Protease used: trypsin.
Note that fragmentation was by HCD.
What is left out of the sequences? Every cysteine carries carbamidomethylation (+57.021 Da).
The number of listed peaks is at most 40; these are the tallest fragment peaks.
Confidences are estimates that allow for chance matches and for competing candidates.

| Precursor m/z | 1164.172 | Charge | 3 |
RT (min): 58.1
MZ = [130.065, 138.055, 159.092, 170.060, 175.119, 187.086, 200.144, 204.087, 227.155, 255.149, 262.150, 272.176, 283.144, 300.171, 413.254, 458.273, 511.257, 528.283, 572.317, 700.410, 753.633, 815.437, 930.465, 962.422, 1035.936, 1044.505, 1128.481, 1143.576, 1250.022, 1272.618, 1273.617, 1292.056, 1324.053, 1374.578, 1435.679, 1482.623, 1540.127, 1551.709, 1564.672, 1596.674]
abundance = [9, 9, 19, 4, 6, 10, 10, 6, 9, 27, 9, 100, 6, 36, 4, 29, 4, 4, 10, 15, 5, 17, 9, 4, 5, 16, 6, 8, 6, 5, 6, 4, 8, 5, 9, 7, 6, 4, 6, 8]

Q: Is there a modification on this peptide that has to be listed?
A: Yes (oxidation on M12).

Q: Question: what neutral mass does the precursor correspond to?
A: 3489.494 Da, obtained as 3 × (m/z − 1.00728).

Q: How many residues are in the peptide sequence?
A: Its length is 28 residues.

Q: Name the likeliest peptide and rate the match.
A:
  WILDTDTFNEWM[+15.9949]NEEDYEVNDDKNPVSR [firm, 99%]

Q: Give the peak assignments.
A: Imm-W 159.092 | y1 175.119 | y2 262.150 | a2 272.176 | b2 300.171 | b3 413.254 | y4 458.273 | b4 528.283 | y5 572.317 | y6 700.410 | y7 815.437 | y8 930.465 | y9 1044.505 | y18^2+ 1128.481 | y10 1143.576 | y20^2+ 1250.022 | y11 1272.618 | y11 isotope 1273.617 | y12 1435.679

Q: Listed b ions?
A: b2, b3 and b4.